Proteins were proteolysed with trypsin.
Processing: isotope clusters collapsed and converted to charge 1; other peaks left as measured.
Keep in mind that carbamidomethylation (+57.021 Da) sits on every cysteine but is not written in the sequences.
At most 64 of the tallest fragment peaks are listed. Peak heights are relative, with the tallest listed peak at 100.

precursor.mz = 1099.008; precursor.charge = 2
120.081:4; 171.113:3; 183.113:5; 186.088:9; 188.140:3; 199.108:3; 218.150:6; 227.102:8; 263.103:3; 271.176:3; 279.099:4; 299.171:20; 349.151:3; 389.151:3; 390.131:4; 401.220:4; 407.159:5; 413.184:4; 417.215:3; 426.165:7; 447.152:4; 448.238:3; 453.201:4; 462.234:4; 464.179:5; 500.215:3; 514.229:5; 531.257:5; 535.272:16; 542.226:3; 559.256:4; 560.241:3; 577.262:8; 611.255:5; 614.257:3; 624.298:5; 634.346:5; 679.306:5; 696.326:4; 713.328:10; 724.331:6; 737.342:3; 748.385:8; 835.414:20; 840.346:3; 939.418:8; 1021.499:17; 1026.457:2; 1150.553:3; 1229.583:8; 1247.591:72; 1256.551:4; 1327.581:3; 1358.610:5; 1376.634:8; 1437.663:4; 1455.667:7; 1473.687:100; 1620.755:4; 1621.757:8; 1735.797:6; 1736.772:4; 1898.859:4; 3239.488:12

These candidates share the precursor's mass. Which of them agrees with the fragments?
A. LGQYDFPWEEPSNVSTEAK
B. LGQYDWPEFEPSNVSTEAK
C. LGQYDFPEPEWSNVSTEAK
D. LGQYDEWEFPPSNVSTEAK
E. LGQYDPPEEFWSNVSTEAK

The answer is C. Matched b and y ions: 18 for A, 14 for B, 20 for C, 13 for D and 14 for E.

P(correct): 99%
Fragment matches:
y2: 218.150
y4: 448.238
y5: 535.272
y6: 634.346
y7: 748.385
y8: 835.414
y9: 1021.499
y11: 1247.591
y11++: 624.298
y12: 1376.634
y13: 1473.687
y13++: 737.342
y14: 1620.755
y15: 1735.797
y16: 1898.859
b2: 171.113
b3: 299.171
b4: 462.234
b5: 577.262
b6: 724.331
y11-H2O: 1229.583
y12-H2O: 1358.610
y13-H2O: 1455.667
b5-H2O: 559.256
b5-NH3: 560.241
a3: 271.176
GQ internal: 186.088
PE-CO internal: 199.108
PE internal: 227.102
DF internal: 263.103
YD internal: 279.099
GQY internal: 349.151
QYD internal: 407.159
PEW internal: 413.184
YDF internal: 426.165
PEPE internal: 453.201
GQYD internal: 464.179
PEWS internal: 500.215
EPEW internal: 542.226
PEWSN internal: 614.257
PEWSNV internal: 713.328
immonium F: 120.081
y14 isotope: 1621.757